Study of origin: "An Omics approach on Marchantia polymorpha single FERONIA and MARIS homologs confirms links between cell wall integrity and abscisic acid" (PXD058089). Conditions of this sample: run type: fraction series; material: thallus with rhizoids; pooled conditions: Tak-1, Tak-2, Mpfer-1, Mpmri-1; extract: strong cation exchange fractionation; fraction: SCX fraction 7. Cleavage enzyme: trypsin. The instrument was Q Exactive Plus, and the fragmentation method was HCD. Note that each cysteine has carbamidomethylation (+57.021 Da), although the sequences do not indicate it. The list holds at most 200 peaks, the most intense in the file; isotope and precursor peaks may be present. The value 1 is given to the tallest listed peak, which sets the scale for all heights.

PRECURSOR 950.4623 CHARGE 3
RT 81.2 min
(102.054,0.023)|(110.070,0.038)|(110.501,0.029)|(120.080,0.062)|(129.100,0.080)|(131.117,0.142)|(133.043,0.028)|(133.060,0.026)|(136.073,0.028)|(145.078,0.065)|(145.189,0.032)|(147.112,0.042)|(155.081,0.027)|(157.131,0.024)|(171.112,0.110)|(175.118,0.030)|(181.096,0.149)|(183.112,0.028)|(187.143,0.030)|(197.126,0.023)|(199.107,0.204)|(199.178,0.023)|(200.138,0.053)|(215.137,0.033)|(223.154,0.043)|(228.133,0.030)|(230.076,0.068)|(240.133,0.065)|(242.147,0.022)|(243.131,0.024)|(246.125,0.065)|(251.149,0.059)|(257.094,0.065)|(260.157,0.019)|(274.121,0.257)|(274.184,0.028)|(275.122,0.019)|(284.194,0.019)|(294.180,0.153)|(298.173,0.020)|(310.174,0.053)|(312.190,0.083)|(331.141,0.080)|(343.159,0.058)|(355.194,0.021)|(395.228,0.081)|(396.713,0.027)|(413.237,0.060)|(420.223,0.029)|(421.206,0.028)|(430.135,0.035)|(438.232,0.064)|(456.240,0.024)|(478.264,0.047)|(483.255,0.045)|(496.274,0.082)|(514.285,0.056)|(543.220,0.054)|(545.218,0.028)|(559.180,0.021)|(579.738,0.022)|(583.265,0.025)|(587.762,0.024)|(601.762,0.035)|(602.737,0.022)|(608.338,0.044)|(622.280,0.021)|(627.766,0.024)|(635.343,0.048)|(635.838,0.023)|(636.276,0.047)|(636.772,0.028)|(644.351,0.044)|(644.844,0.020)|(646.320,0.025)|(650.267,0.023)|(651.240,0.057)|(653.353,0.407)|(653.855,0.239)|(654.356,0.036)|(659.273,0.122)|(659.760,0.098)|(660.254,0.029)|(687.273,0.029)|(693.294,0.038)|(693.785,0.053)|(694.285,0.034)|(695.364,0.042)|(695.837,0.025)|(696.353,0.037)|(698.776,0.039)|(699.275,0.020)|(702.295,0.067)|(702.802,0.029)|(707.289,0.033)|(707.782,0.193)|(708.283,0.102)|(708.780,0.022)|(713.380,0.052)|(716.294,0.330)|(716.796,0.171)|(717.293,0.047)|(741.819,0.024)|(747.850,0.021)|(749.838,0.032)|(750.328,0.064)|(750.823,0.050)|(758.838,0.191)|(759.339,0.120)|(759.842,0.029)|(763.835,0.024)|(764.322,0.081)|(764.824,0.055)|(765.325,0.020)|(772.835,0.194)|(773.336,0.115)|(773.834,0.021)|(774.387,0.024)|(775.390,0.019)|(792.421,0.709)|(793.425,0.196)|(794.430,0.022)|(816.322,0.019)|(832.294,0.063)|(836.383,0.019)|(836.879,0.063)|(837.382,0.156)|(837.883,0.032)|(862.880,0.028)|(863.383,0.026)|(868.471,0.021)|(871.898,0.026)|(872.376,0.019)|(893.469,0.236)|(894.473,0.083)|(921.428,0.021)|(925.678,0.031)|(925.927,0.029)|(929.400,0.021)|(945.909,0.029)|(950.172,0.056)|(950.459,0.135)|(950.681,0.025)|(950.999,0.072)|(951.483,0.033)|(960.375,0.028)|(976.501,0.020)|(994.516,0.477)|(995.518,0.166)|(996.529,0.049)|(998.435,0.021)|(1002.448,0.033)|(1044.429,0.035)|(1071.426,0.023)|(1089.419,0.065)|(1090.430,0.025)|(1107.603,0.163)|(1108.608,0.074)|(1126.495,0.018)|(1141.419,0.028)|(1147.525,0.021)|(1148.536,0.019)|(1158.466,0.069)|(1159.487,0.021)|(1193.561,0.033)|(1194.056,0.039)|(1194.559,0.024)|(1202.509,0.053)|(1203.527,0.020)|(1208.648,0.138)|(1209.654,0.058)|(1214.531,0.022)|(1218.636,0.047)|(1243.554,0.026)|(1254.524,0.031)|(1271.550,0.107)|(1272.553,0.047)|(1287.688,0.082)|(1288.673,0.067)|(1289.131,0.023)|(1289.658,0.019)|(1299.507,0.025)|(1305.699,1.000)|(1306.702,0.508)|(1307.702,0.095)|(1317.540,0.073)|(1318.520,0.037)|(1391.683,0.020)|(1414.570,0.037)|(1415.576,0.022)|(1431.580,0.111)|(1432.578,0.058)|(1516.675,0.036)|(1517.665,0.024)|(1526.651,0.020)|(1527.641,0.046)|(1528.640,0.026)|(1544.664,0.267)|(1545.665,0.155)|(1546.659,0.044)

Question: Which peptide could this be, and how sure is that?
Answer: LCGPDCEKELDNIPTITTPSGLQYK (secure, 99%)

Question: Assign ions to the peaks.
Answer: 1305.699 (y12), 792.421 (y7), 1306.702 (y12 13C), 994.516 (y9), 653.353 (y12²⁺), 716.294 (b12²⁺), 1544.664 (b13), 274.121 (b2), 653.855 (y12²⁺ 13C), 893.469 (y8), 199.107 (int PT), 793.425 (y7 13C), 772.835 (b13²⁺), 707.782 (b12-NH3²⁺), 716.796 (b12²⁺ 13C), 995.518 (y9 13C), 1107.603 (y10), 1545.665 (b13 13C), 294.180 (int IPT-H2O), 181.096 (int PT-H2O), 1208.648 (y11), 950.459 (precursor³⁺), 659.273 (b11²⁺), 773.336 (b13²⁺ 13C), 1431.580 (b12), 171.112 (int GL), 708.283 (b12-NH3²⁺ 13C), 1307.702 (y12 13C2), 894.473 (y8 13C), 312.190 (int IPT), 1287.688 (y12-H2O), 764.322 (b13-NH3²⁺), 129.100 (y1-H2O), 331.141 (b3), 1108.608 (y10 13C), 1317.540 (b11), 230.076 (int DN), 1288.673 (y12-NH3), 1089.419 (b9), 246.125 (a2), 438.232 (y3), 832.294 (b7), 413.237 (int PTIT), 343.159 (int LDN), 1209.654 (y11 13C), 1432.578 (b12 13C), 514.285 (int PTITT), 764.824 (b13-NH3²⁺ 13C), 543.220 (b5), 200.138 (int NI-CO), 1202.509 (b10), 310.174 (y2), 996.529 (y9 13C2), 717.293 (b12²⁺ 13C2), 1527.641 (b13-NH3), 483.255 (int PSGLQ), 644.351 (y12-H2O²⁺), 608.338 (y5), 1546.659 (b13 13C2), 147.112 (y1), 695.364 (y6), 1516.675 (a13), 654.356 (y12²⁺ 13C2), 601.762 (b10²⁺), 430.135 (int CGPD), 215.137 (int TI), 707.289 (b12-H2O²⁺), 228.133 (int NI), 187.143 (int TI-CO), 420.223 (y3-H2O), 545.218 (b9²⁺), 862.880 (b15-H2O²⁺), 133.043 (imm C(cam)), 136.073 (imm Y), 421.206 (y3-NH3), 155.081 (int GP), 396.713 (y7²⁺), 1528.640 (b13-NH3 13C), 863.383 (b15-H2O²⁺ 13C), 1090.430 (b9 13C), 646.320 (int PSGLQY), 763.835 (b13-H2O²⁺), 243.131 (int EL), 456.240 (int LDNI), 1071.426 (b9-H2O), 197.126 (int TI-H2O), 102.054 (imm E), 650.267 (b11-H2O²⁺), 794.430 (y7 13C2), 708.780 (b12-NH3²⁺ 13C2), 242.147 (int LQ), 355.194 (int PSGL), 773.834 (b13²⁺ 13C2), 644.844 (y12-NH3²⁺), 765.325 (b13-NH3²⁺ 13C2), 1526.651 (b13-H2O), 976.501 (y9-H2O), 275.122 (b2 13C)

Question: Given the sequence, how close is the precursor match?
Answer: Compared with the calculated m/z (950.4614), the error amounts to +1.0 ppm.

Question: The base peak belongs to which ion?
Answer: m/z 1305.699 is assigned as y12, that is, the last 12 residues (PTITTPSGLQYK), charge 1+.